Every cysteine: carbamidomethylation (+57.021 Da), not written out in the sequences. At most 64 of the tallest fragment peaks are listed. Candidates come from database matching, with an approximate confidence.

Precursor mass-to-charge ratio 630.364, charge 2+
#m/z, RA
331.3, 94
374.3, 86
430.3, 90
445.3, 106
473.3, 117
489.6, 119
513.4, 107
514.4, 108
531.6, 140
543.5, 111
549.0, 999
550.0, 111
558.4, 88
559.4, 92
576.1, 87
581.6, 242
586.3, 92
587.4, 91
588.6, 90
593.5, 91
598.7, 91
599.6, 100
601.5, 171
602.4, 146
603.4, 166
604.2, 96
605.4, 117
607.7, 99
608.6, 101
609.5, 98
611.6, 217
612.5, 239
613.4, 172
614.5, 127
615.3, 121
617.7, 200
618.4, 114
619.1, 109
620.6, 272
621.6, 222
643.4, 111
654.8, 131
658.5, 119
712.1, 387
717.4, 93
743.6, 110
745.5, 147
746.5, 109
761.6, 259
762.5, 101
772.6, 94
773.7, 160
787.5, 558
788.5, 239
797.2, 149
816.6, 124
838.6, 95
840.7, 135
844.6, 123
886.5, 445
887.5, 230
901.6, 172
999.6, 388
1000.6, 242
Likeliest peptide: YPLVEDLVALK (0.99)
Modified residues: none | Molecular formula: C60H98N12O17 | Calculated monoisotopic mass: 1258.7173 Da | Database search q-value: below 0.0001 | Neutral mass: 1258.713 Da
Labelled peaks:
m/z 331.3: y3
m/z 374.3: b3
m/z 430.3: y4
m/z 445.3: a4
m/z 473.3: b4
m/z 543.5: y5
m/z 549.0: y10 2+
m/z 658.5: y6
m/z 717.4: b6
m/z 787.5: y7
m/z 788.5: y7 isotope
m/z 886.5: y8
m/z 887.5: y8 isotope
m/z 999.6: y9

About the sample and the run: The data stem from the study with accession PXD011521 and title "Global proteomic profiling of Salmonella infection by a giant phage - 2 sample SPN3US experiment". The proteins had been digested by trypsin. Instrument = LTQ Orbitrap Velos. Fragment m/z values are accurate only to about 0.5.